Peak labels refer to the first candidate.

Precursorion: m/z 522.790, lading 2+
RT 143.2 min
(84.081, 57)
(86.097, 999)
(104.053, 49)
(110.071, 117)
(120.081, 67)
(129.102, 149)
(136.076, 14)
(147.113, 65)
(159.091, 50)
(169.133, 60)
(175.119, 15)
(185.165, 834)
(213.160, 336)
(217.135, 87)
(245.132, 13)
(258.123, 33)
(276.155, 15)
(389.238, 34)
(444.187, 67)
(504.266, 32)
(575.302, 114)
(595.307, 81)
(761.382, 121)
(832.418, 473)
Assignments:
* 147.113 = y1
* 276.155 = y2
* 389.238 = y3
* 504.266 = y4
* 575.302 = y5
* 761.382 = y6
* 832.418 = y7
* 213.160 = b2
* 129.102 = y1-H2O
* 185.165 = a2
* 258.123 = int AW
* 444.187 = int AWAD
* 84.081 = imm K-NH3
* 86.097 = imm L/I
* 159.091 = imm W
Candidates, best first:
  VIAWADIEK [99%]
Calculated mass: 1043.5651 Da
Share of listed intensity explained: 87%
Bond coverage: 7 of 8
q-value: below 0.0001
Taxon: Pseudomonas putida
Neutral mass: 1043.565 Da
Order not shown by the fragments: V1-I2

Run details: Sample species: Pseudomonas putida KT2440. Experimental condition: strain: PaW85 (KT2440 isogenic); material: whole cells; genotype: rluA deletion; medium: M9 glucose + casamino acids; time: mid-log phase. Cleaved with trypsin. Acquired on LTQ Orbitrap XL.